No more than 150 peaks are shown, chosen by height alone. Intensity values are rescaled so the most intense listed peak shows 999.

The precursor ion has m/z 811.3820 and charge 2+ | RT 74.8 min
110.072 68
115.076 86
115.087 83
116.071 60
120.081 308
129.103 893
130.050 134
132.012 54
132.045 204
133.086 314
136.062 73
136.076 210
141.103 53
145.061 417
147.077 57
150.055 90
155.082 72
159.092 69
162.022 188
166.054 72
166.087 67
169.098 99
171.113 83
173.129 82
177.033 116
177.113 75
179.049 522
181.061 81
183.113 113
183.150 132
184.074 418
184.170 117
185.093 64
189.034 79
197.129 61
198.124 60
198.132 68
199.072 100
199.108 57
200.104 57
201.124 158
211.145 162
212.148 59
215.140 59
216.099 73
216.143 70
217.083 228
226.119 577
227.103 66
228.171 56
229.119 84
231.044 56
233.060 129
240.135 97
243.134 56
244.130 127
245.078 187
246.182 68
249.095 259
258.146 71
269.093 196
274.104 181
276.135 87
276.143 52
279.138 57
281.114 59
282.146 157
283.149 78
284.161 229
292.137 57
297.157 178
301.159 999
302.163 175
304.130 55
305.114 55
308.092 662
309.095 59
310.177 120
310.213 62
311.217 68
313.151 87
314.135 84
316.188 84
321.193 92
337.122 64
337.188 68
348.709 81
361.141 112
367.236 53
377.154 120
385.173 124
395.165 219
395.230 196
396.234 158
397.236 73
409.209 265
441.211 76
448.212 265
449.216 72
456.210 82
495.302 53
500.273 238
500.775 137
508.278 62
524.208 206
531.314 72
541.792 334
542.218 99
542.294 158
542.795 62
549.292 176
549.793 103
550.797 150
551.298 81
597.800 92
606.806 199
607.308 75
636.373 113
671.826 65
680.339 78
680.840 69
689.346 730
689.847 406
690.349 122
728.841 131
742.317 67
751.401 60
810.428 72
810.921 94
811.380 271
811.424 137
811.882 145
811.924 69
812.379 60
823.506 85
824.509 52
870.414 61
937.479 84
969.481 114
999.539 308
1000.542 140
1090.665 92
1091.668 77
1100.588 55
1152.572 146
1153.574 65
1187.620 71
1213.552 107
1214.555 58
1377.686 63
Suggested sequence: DEPQSQWDKVKDF
ID confidence: 99%
Competing matches: none in contention
Mods: none; Molecular formula: C72H104N18O25; Precursor error: +4.6 ppm; Intensity explained: 19%; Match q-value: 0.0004; Species: Mus musculus; Observed mass: 1620.749 Da
Marked peaks: 689.346 (y11++), 689.847 (y11++ isotope), 120.081 (imm. F), 811.380 (precursor++), 409.209 (y3+), 217.083 (a2+), 245.078 (b2+), 1152.572 (y9+), 811.882 (precursor++ isotope), 728.841 (b12++), 690.349 (y11++ 2nd isotope), 636.373 (y5+), 1213.552 (b10+), 314.135 (a3+), 937.479 (y7+), 680.339 (y11-H2O++), 680.840 (y11-H2O++ isotope), 159.092 (imm. W), 166.087 (y1+), 1153.574 (y9+ isotope), 1377.686 (y11+), 508.278 (y4+), 812.379 (precursor++ 2nd isotope), 751.401 (y6+), 281.114 (y2+), 1214.555 (b10+ isotope)

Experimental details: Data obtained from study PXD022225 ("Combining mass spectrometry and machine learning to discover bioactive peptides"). Origin (species): Mus musculus. Enzyme field: none; sample not digested. Fragmentation | HCD.